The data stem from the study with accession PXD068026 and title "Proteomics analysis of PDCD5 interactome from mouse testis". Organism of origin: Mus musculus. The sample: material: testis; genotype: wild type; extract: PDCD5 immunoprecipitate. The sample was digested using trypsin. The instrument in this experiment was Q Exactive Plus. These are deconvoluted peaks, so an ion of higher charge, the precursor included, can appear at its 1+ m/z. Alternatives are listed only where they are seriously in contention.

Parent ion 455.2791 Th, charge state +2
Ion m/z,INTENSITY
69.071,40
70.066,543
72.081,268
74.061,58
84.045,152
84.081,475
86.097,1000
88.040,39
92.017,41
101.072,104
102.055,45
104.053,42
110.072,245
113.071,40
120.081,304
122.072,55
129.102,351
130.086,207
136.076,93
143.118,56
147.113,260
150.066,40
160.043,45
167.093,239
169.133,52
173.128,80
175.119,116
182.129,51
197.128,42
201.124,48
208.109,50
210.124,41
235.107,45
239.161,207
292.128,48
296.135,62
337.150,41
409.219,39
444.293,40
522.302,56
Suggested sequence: H[+57.0215]TLIQIK
Estimated confidence: long shot
Alternatives: [+57.0215]-HTLIQIK (long shot)
Localization is not certain.
Precursor neutral mass: 908.544 Da
Fragment matches (best match): {"y1": 147.113, "b2": 296.135, "b3": 409.219, "b4": 522.302, "y1-H2O": 129.102, "y1-NH3": 130.086, "a1": 167.093, "imm T": 74.061, "imm Q-NH3": 84.045, "imm K-NH3": 84.081, "imm L/I": 86.097, "imm Q": 101.072, "imm H": 110.072}